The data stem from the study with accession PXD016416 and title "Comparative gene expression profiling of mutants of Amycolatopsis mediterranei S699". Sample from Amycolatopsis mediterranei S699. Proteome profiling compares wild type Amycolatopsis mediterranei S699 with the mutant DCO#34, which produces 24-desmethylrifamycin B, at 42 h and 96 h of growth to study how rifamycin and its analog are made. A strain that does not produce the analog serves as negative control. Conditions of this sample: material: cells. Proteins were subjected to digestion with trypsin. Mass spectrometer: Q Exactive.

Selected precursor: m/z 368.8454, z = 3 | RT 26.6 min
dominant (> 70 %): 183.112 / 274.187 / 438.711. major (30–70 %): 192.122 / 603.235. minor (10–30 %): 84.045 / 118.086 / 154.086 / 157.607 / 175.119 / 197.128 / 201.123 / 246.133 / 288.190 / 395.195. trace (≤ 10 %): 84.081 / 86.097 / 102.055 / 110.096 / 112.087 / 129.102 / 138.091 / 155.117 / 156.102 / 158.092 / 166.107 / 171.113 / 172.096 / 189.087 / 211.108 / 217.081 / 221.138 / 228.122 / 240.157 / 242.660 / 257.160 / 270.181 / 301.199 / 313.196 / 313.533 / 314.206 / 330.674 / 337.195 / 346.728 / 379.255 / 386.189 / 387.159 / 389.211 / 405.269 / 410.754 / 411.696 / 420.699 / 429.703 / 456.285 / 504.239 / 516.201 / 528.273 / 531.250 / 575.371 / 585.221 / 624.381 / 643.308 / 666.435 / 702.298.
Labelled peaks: {"y2": 274.19, "y7++": 438.71, "y1": 175.12, "Imm-E-H2O": 84.05, "a2": 201.12, "y6++": 395.20, "y5++": 330.67, "internal RDD": 387.16, "b2-H2O": 211.11, "a1": 102.06, "y7-H2O++": 429.70, "y6-H2O++": 386.19, "internal ERDD": 516.20, "y4": 504.24, "y3": 389.21, "Imm-R-NH3": 112.09, "y1-NH3": 158.09, "y2-NH3": 257.16, "y5-NH3": 643.31}
Suggested sequence: EVSERDDVR [0.90]
Mods: none
Chemical formula: C43H73N15O19
Theoretical neutral mass: 1103.5207 Da
Precursor mass error: -5.7 ppm
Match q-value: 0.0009
Species: Amycolatopsis mediterranei
Measured neutral mass: 1103.514 Da
Residues the ladder does not order: E1-V2